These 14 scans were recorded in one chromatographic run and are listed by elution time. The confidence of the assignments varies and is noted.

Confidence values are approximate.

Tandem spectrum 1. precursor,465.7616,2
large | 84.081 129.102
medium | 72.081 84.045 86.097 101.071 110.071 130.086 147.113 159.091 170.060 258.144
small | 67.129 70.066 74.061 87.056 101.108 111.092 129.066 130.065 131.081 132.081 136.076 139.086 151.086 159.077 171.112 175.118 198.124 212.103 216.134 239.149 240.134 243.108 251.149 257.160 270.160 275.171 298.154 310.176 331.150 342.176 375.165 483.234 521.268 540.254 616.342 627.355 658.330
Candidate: KWGANVQK [90%]
Modifications: none; Cleavages seen: 3 of 7; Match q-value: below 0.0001
Annotation: [(72.081, "Imm-V"), (84.045, "Imm-Q-NH3"), (84.081, "Imm-K-NH3"), (87.056, "Imm-N"), (101.071, "Imm-Q"), (101.108, "a1+"), (129.102, "y1-H2O+"), (130.086, "y1-NH3+"), (147.113, "y1+"), (159.091, "Imm-W"), (257.160, "y2-H2O+"), (258.144, "y2-NH3+"), (275.171, "y2+"), (298.154, "b2-NH3+"), (540.254, "b5-NH3+"), (616.342, "y6+")]

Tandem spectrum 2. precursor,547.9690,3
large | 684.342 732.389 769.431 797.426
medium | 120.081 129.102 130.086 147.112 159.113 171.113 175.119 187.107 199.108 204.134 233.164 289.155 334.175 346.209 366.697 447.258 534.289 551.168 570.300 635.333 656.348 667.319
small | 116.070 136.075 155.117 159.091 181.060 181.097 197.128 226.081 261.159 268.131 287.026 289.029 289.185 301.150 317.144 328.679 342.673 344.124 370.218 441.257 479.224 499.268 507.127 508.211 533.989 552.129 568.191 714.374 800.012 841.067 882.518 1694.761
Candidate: ARAAAENIIPTSTGAAK [99%]
Modifications: none; Cleavages seen: 12 of 16; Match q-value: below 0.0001
Annotation: [(129.102, "y1-H2O+"), (130.086, "y1-NH3+"), (147.112, "y1+"), (171.113, "PT-CO internal"), (181.097, "PT-H2O internal"), (199.108, "PT internal"), (289.185, "y3+"), (301.150, "TGAA internal"), (317.144, "STGA internal"), (342.673, "b7++"), (346.209, "y4+"), (366.697, "y8++"), (370.218, "b4+"), (441.257, "b5+"), (447.258, "y5+"), (534.289, "y6+"), (570.300, "b6+"), (635.333, "y7+"), (656.348, "a7+"), (667.319, "b7-NH3+"), (684.342, "b7+"), (714.374, "y8-H2O+"), (732.389, "y8+"), (769.431, "a8+"), (797.426, "b8+")]

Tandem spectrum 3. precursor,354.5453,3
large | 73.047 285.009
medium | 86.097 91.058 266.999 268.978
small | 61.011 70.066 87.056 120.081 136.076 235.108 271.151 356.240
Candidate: RNLLNYLR [60%]
Annotation: [(86.097, "Imm-L/I"), (87.056, "Imm-N"), (136.076, "Imm-Y"), (271.151, "b2+"), (356.240, "a3+")]

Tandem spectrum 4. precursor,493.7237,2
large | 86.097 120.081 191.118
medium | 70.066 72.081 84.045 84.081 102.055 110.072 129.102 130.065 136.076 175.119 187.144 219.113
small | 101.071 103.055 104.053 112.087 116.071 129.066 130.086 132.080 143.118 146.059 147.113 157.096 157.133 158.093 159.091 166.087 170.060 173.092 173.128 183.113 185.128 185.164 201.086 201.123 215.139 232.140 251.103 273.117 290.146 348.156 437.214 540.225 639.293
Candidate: FAEVCFDR [99%]
Modifications: none; Cleavages seen: 6 of 7; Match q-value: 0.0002
Annotation: [(72.081, "Imm-V"), (84.045, "Imm-E-H2O"), (102.055, "Imm-E"), (112.087, "Imm-R-NH3"), (120.081, "Imm-F"), (158.093, "y1-NH3+"), (173.092, "AE-CO internal"), (175.119, "y1+"), (191.118, "a2+"), (201.086, "AE internal"), (219.113, "b2+"), (273.117, "y2-NH3+"), (290.146, "y2+"), (348.156, "b3+"), (437.214, "y3+"), (540.225, "y4+"), (639.293, "y5+")]

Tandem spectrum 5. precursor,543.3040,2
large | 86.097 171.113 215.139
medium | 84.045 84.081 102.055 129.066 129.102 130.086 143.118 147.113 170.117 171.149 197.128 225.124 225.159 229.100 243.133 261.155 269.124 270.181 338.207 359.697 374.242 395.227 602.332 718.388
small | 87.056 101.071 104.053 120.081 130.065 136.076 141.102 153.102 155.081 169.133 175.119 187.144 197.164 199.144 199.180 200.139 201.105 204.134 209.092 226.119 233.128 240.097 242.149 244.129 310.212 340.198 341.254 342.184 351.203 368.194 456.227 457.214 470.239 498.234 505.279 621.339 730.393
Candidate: EILGAPMLNK [99%]
Modifications: none; Cleavages seen: 7 of 9; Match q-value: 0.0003
Annotation: [(84.045, "Imm-E-H2O"), (84.081, "Imm-K-NH3"), (86.097, "Imm-L/I"), (87.056, "Imm-N"), (101.071, "GA-CO internal"), (102.055, "a1+"), (104.053, "Imm-M"), (129.066, "GA internal"), (129.102, "y1-H2O+"), (130.086, "y1-NH3+"), (147.113, "y1+"), (201.105, "PM-CO internal"), (215.139, "a2+"), (225.124, "b2-H2O+"), (226.119, "GAP internal"), (229.100, "PM internal"), (242.149, "LGA internal"), (243.133, "b2+"), (244.129, "y2-NH3+"), (261.155, "y2+"), (338.207, "b3-H2O+"), (342.184, "PML internal"), (374.242, "y3+"), (395.227, "b4-H2O+"), (456.227, "PMLN internal"), (505.279, "y4+"), (602.332, "y5+"), (730.393, "y7+")]
Likely also present: VAVVPGNVFGK, charge 2, m/z 543.82; its peaks: b2+ 171.113, y2+ 204.134, b3+ 270.181, y3+ 351.203, y6+ 621.339, y7+ 718.388

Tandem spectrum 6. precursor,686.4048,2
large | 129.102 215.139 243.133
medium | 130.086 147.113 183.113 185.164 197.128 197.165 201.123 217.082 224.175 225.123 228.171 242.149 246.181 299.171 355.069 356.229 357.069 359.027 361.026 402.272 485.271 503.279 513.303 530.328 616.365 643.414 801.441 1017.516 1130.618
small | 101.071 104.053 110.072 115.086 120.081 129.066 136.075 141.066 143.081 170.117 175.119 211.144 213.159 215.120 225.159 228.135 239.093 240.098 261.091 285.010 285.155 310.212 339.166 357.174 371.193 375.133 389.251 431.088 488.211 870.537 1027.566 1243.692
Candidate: KIMENLLQGVVK [99%]
Modifications: none; Cleavages seen: 9 of 11; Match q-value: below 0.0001
Annotation: [(101.071, "Imm-Q"), (104.053, "Imm-M"), (129.102, "y1-H2O+"), (130.086, "y1-NH3+"), (147.113, "y1+"), (224.175, "b2-H2O+"), (225.159, "b2-NH3+"), (228.171, "y2-H2O+"), (246.181, "y2+"), (285.155, "QGV internal"), (299.171, "LQG internal"), (339.166, "ENL-H2O internal"), (357.174, "ENL internal"), (375.133, "MEN internal"), (402.272, "y4+"), (513.303, "y5-NH3+"), (530.328, "y5+"), (643.414, "y6+"), (870.537, "y8+"), (1027.566, "b9+"), (1130.618, "y10+"), (1243.692, "y11+")]
Likely also present: ELISENALEQVK, charge 2, m/z 686.87; its peaks: b2+ 243.133, y4+ 503.279, y5+ 616.365, y7+ 801.441, y9+ 1017.516

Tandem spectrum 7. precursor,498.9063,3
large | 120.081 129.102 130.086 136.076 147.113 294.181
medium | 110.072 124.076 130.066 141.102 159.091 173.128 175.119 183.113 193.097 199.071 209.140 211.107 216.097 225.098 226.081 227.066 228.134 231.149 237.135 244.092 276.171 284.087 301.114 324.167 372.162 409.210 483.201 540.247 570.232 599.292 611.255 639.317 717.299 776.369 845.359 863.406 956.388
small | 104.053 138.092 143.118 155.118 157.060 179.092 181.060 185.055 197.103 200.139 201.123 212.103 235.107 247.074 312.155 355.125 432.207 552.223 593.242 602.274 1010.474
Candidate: INEGAFSHVMDFK [99%]
Modifications: none; Cleavages seen: 9 of 12; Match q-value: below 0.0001
Annotation: [(104.053, "Imm-M"), (110.072, "Imm-H"), (120.081, "Imm-F"), (129.102, "y1-H2O+"), (130.086, "y1-NH3+"), (147.113, "y1+"), (197.103, "SH-CO internal"), (200.139, "a2+"), (209.140, "HV-CO internal"), (211.107, "b2-NH3+"), (216.097, "NE-CO internal"), (225.098, "SH internal"), (226.081, "NE-H2O internal"), (228.134, "b2+"), (235.107, "FS internal"), (237.135, "HV internal"), (244.092, "NE internal"), (247.074, "MD internal"), (276.171, "y2-H2O+"), (294.181, "y2+"), (301.114, "NEG internal"), (324.167, "SHV internal"), (409.210, "y3+"), (432.207, "y7++"), (483.201, "HVMD internal"), (540.247, "y4+"), (639.317, "y5+"), (776.369, "y6+"), (863.406, "y7+"), (1010.474, "y8+")]

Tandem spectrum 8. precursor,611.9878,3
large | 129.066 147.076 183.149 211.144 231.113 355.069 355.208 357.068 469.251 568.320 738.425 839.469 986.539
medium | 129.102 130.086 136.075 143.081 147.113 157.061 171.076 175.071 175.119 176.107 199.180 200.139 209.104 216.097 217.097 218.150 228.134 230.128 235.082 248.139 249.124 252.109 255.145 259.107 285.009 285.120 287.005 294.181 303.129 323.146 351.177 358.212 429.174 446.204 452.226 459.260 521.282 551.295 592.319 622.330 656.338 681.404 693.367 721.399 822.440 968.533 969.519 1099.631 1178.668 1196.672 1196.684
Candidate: SSQFSTPLFTGLVNHAK [99%]
Modifications: none; Cleavages seen: 13 of 16; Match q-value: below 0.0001
Annotation: [(129.102, "y1-H2O+"), (130.086, "y1-NH3+"), (147.076, "a2+"), (147.113, "y1+"), (157.061, "b2-H2O+"), (175.071, "b2+"), (183.149, "PL-CO internal"), (200.139, "y2-H2O+"), (209.104, "HA internal"), (211.144, "PL internal"), (216.097, "SQ internal"), (218.150, "y2+"), (231.113, "FT-H2O internal"), (249.124, "FT internal"), (252.109, "NH internal"), (285.120, "b3-H2O+"), (303.129, "b3+"), (323.146, "NHA internal"), (351.177, "VNH internal"), (355.208, "y3+"), (358.212, "PLF internal"), (452.226, "y4-NH3+"), (459.260, "TPLF internal"), (469.251, "y4+"), (551.295, "y5-NH3+"), (568.320, "y5+"), (681.404, "y6+"), (721.399, "y7-NH3+"), (738.425, "y7+"), (822.440, "y8-NH3+"), (839.469, "y8+"), (968.533, "y9-H2O+"), (969.519, "y9-NH3+"), (986.539, "y9+"), (1099.631, "y10+"), (1178.668, "y11-H2O+"), (1196.684, "y11+")]

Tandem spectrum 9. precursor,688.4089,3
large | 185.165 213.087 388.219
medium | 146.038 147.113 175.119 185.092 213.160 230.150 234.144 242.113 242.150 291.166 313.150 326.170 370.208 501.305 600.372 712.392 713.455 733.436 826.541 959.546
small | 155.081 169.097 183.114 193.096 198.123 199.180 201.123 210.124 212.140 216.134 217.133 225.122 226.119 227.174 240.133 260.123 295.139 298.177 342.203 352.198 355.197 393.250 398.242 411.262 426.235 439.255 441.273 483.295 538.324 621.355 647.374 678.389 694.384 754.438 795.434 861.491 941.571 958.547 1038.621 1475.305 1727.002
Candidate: LVTKPSQLGTPDLIVLPGSK [99%]
Modifications: none; Cleavages seen: 12 of 19; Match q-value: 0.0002
Annotation: [(147.113, "y1+"), (155.081, "PG internal"), (183.114, "VT-H2O internal"), (185.092, "PS internal"), (185.165, "a2+"), (199.180, "LI-CO internal"), (201.123, "VT internal"), (212.140, "TK-H2O internal"), (213.087, "PD internal"), (213.160, "b2+"), (216.134, "y2-H2O+"), (227.174, "LI internal"), (230.150, "TK internal"), (234.144, "y2+"), (242.113, "PGS internal"), (242.150, "y5-H2O++"), (291.166, "y3+"), (295.139, "PSQ-H2O internal"), (313.150, "PSQ internal"), (326.170, "PDL internal"), (342.203, "DLI internal"), (355.197, "LPGS internal"), (370.208, "y4-H2O+"), (388.219, "y4+"), (426.235, "PSQL internal"), (439.255, "PDLI internal"), (441.273, "DLIV internal"), (483.295, "y5-H2O+"), (501.305, "y5+"), (538.324, "PDLIV internal"), (600.372, "y6+"), (713.455, "y7+"), (754.438, "b7+"), (826.541, "y8+"), (941.571, "y9+"), (1038.621, "y10+")]

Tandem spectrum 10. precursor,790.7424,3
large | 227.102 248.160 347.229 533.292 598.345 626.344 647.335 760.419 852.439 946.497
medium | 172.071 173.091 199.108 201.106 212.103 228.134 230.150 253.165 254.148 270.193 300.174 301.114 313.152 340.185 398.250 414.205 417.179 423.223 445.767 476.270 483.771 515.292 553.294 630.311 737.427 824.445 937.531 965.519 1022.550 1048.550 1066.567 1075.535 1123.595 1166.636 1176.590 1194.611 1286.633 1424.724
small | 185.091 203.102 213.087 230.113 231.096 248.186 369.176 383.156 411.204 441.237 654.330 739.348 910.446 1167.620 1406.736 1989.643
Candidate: LRQPMPELTGATEWLNGEVTK [99%]
Modifications: none; Cleavages seen: 16 of 20; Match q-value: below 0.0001
Annotation: [(172.071, "NG internal"), (173.091, "AT internal"), (199.108, "PE-CO internal"), (203.102, "TE-CO internal"), (212.103, "TGA-H2O internal"), (213.087, "TE-H2O internal"), (227.102, "PE internal"), (228.134, "LN internal"), (230.113, "TGA internal"), (230.150, "y2-H2O+"), (231.096, "TE internal"), (248.160, "y2+"), (253.165, "b2-NH3+"), (270.193, "b2+"), (301.114, "NGE internal"), (340.185, "PEL internal"), (347.229, "y3+"), (398.250, "b3+"), (417.179, "TEW internal"), (441.237, "PELT internal"), (476.270, "y4+"), (533.292, "y5+"), (553.294, "b10-H2O++"), (598.345, "a5+"), (626.344, "b5+"), (630.311, "y6-NH3+"), (647.335, "y6+"), (760.419, "y7+"), (824.445, "a7+"), (852.439, "b7+"), (937.531, "a8+"), (946.497, "y8+"), (965.519, "b8+"), (1048.550, "b9-H2O+"), (1066.567, "b9+"), (1075.535, "y9+"), (1123.595, "b10+"), (1176.590, "y10+"), (1286.633, "y12-H2O+"), (1424.724, "b13+")]

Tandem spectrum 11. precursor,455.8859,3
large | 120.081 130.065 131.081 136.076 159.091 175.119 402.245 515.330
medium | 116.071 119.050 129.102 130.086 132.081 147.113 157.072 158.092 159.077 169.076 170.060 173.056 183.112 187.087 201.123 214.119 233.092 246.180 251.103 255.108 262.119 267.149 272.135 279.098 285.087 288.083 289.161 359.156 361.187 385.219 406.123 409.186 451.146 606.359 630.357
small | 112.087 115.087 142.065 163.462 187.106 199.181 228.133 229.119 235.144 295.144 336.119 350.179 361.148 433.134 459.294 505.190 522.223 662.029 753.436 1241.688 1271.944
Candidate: YDGDVWDIINR [99%]
Modifications: none; Cleavages seen: 8 of 10; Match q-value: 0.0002
Annotation: [(112.087, "Imm-R-NH3"), (136.076, "Imm-Y"), (158.092, "y1-NH3+"), (159.091, "Imm-W"), (173.056, "DG internal"), (175.119, "y1+"), (201.123, "DI-CO internal"), (228.133, "IN internal"), (229.119, "DI internal"), (251.103, "a2+"), (272.135, "y2-NH3+"), (279.098, "b2+"), (288.083, "DGD internal"), (289.161, "y2+"), (336.119, "b3+"), (385.219, "y3-NH3+"), (402.245, "y3+"), (433.134, "b4-H2O+"), (451.146, "b4+"), (515.330, "y4+"), (630.357, "y5+")]

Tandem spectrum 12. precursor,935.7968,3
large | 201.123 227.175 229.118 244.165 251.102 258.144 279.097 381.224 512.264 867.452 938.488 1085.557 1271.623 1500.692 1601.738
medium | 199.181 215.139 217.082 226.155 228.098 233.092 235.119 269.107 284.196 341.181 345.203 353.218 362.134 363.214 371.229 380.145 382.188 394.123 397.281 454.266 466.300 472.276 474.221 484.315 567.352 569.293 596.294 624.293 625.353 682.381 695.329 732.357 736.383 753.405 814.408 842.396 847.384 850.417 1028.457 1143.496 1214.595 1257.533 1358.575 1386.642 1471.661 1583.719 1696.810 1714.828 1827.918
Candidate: LDYDTSGLLLLTNDGEFANQLMHPK [99%]
Modifications: none; Cleavages seen: 16 of 24; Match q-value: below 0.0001
Annotation: [(199.181, "LL-CO internal"), (201.123, "a2+"), (215.139, "LT internal"), (217.082, "DT internal"), (226.155, "y2-H2O+"), (227.175, "LL internal"), (229.118, "b2+"), (235.119, "HP internal"), (244.165, "y2+"), (251.102, "DY-CO internal"), (258.144, "SGL internal"), (269.107, "MH internal"), (279.097, "DY internal"), (284.196, "GLL internal"), (362.134, "YDT-H2O internal"), (363.214, "y3-H2O+"), (371.229, "SGLL internal"), (380.145, "YDT internal"), (381.224, "y3+"), (382.188, "LMH internal"), (394.123, "DYD internal"), (397.281, "GLLL internal"), (512.264, "y4+"), (625.353, "y5+"), (736.383, "y6-NH3+"), (753.405, "y6+"), (847.384, "b8-H2O+"), (850.417, "y7-NH3+"), (867.452, "y7+"), (938.488, "y8+"), (1085.557, "y9+"), (1214.595, "y10+"), (1271.623, "y11+"), (1386.642, "y12+"), (1500.692, "y13+"), (1583.719, "y14-H2O+"), (1601.738, "y14+"), (1696.810, "y15-H2O+"), (1714.828, "y15+"), (1827.918, "y16+")]

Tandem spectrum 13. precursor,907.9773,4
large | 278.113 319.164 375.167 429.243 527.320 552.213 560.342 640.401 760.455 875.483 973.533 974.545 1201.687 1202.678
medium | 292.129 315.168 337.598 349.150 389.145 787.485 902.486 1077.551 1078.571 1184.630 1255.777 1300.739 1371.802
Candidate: KADLVLFDAPNYQTLQYNYAVNLVDTVLKDGK [90%]
Modifications: none; Cleavages seen: 15 of 31; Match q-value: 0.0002
Annotation: [(278.113, "NY internal"), (292.129, "YQ internal"), (315.168, "b3+"), (319.164, "y3+"), (349.150, "NYA internal"), (375.167, "PNY internal"), (429.243, "y4-H2O+"), (527.320, "b5+"), (560.342, "y5+"), (640.401, "b6+"), (760.455, "y7+"), (787.485, "b7+"), (875.483, "y8+"), (902.486, "b8+"), (973.533, "b9+"), (974.545, "y9+"), (1184.630, "b11+"), (1201.687, "y11+"), (1300.739, "y12+"), (1371.802, "y13+")]

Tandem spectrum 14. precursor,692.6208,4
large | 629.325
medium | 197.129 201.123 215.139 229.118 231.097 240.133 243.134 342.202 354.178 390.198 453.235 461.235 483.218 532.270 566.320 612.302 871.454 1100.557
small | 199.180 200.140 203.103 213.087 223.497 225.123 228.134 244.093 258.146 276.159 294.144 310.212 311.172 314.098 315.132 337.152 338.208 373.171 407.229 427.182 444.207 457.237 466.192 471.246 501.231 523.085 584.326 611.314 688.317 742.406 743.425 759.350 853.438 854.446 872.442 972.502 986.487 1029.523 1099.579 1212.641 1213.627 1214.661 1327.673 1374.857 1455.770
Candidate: EIIDLLDDTLKDAINITEIPAANEK [99%]
Modifications: none; Cleavages seen: 12 of 24; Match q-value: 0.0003
Annotation: [(200.140, "IN-CO internal"), (201.123, "ID-CO internal"), (203.103, "TE-CO internal"), (213.087, "TE-H2O internal"), (215.139, "a2+"), (225.123, "b2-H2O+"), (228.134, "IN internal"), (229.118, "ID internal"), (231.097, "TE internal"), (240.133, "PAA internal"), (243.134, "b2+"), (244.093, "NE internal"), (258.146, "y2-H2O+"), (276.159, "y2+"), (315.132, "ANE internal"), (338.208, "b3-H2O+"), (342.202, "IID internal"), (354.178, "PAAN internal"), (373.171, "y3-NH3+"), (390.198, "y3+"), (444.207, "y4-NH3+"), (453.235, "b4-H2O+"), (461.235, "y4+"), (471.246, "b4+"), (483.218, "PAANE internal"), (532.270, "y5+"), (566.320, "b5-H2O+"), (584.326, "b5+"), (611.314, "y6-H2O+"), (612.302, "y6-NH3+"), (629.325, "y6+"), (742.406, "y7+"), (853.438, "y8-H2O+"), (871.454, "y8+"), (972.502, "y9+"), (1455.770, "b13+")]

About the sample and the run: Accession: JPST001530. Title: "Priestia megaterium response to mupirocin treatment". Source species: Priestia megaterium NBRC 15308 = ATCC 14581. Sample conditions: strain: NBRC 15308 (ATCC 14581). Peptides were generated by digestion with trypsin. Measurements were performed with Q Exactive as the instrument.